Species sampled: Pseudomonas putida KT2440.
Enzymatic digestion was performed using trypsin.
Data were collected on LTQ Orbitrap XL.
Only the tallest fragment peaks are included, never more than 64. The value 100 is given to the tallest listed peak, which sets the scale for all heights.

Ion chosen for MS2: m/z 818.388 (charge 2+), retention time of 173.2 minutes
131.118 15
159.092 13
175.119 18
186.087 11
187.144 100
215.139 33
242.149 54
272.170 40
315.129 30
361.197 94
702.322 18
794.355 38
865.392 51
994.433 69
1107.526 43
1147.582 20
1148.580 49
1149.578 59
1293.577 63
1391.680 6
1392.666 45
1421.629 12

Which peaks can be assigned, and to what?
y1 at 175.119, y2 at 361.197, y6 at 794.355, y7 at 865.392, y8 at 994.433, y9 at 1107.526, y11 at 1293.577, y12 at 1421.629, b2 at 215.139, y12-H2O^2+ at 702.322, a2 at 187.144, internal QG at 186.087, internal IQ at 242.149, internal QGE at 315.129, immonium W at 159.092

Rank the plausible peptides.
TIQGEIEAGNFDWR, 98%

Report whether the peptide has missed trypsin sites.
Missed cleavages: none.

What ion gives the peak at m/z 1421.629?
Ion: y12. m/z: 1421.629. Corresponds to the last 12 residues (QGEIEAGNFDWR), charge 1+.

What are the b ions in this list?
b2.

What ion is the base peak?
m/z 187.144 is due to a2, that is, the first 2 residues (TI), charge 1+, minus CO.